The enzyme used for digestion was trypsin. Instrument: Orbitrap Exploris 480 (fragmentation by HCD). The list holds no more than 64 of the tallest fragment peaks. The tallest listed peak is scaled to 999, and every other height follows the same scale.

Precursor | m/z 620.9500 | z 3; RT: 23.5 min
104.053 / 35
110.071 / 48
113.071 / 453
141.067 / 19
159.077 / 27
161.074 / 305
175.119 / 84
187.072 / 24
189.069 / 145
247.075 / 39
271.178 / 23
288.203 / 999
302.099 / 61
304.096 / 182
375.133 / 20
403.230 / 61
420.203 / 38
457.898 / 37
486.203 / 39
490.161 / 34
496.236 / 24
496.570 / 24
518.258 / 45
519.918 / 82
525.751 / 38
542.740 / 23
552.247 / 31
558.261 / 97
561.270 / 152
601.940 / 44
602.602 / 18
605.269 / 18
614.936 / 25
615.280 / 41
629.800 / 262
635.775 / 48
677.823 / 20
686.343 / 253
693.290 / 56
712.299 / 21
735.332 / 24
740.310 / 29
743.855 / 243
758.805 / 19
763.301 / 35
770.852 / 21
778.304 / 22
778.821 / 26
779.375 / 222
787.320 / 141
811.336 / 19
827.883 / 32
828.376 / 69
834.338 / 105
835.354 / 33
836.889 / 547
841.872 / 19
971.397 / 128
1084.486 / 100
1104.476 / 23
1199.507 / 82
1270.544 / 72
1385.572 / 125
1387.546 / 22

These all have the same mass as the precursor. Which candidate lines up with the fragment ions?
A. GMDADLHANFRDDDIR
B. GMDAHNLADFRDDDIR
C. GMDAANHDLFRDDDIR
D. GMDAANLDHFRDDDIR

A; GMDADLHANFRDDDIR. Number of matched b and y ions: 18 for A, 11 for B, 11 for C and 11 for D.

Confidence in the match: secure, 99%
Marked peaks: y1 +R 175.119, y2 +I 288.203, y3 +D 403.230, y4 +D 518.258, y8++ 525.751, y9++ +A 561.270, y10++ +H 629.800, y11++ +L 686.343, y12++ +D 743.855, y13++ +A 779.375, y13+++ 519.918, y14++ +D 836.889, y14+++ 558.261, y15+++ +M 601.940, b2 +GM 189.069, b3 +D 304.096, b4 +A 375.133, b5 +D 490.161, b7 +LH 740.310, b8 +A 811.336, b14++ 787.320, y2-NH3 271.178, y11-NH3++ 677.823, y14-H2O++ 827.883, y14-NH3++ 828.376, b15-NH3++ 835.354, a2 161.074, int. DA-CO 159.077, int. DA 187.072, int. MD 247.075, int. DAD 302.099, M immonium 104.053, H immonium 110.071